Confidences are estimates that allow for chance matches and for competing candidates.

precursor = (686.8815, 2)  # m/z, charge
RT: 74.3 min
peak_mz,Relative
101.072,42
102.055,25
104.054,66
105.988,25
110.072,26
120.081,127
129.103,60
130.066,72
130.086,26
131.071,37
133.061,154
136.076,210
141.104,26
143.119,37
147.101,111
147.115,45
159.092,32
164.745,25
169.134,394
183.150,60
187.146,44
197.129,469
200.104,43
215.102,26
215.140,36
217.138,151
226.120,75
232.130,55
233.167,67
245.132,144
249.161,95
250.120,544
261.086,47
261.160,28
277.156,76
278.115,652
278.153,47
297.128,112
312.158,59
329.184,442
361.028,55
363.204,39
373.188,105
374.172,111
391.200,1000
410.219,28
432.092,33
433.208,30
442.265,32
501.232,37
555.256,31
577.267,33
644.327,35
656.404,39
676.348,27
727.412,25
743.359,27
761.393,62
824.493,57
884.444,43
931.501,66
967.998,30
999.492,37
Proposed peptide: FIGDSVAAIGIPVN
Reliability: confident
Modifications: none
Precursor mass error: +6.3 ppm
Intensity explained: 17%
Source protein: Cytochrome b-c1 complex subunit 2, mitochondrial (QCR2, P07257)
Position in protein: 233-246
Protein's organism: Saccharomyces cerevisiae
Precursor neutral mass: 1371.748 Da
Peptide ends: one end was not made by the enzyme
Order taken from the database: F1-I2, G3-D4, S5-A8, I9-G10
Fragment matches:
120.081 → immonium F
133.061 → y1
215.102 → y2-NH3
232.130 → y2
233.167 → a2
261.160 → b2
312.158 → y3-NH3
329.184 → y3
433.208 → b4
442.265 → y4
743.359 → b8-H2O
761.393 → b8
931.501 → b10

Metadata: The sample material stems from Saccharomyces cerevisiae. Experimental condition: material: mitochondria; genotype: fmp40 deletion; method: Orbitrap Exploris 480, DDA positive mode. Protease: trypsin. Fragmentation: HCD.